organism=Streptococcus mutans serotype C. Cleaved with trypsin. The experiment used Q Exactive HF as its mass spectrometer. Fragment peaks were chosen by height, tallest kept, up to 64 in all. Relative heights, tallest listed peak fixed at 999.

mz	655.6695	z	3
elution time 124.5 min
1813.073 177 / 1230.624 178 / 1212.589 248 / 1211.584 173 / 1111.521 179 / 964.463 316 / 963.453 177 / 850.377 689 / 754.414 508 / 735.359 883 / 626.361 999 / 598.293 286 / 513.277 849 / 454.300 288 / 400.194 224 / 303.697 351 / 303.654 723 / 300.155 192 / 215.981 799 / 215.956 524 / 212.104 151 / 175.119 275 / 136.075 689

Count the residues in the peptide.
Peptide length = 15 residues.

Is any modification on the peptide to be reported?
None to report.

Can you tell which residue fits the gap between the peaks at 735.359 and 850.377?
A residue mass of 115.027, that of aspartate (D), matches the observed gap of 115.018.

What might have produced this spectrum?
* RQDIIQTFLDHFFER (confident, 99%)

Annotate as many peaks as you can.
175.12 (y1); 598.29 (y4); 735.36 (y5); 850.38 (y6); 963.45 (y7); 1211.58 (y9); 400.19 (b3); 513.28 (b4); 626.36 (b5); 754.41 (b6); 1230.62 (b10); 1212.59 (y9 M+1)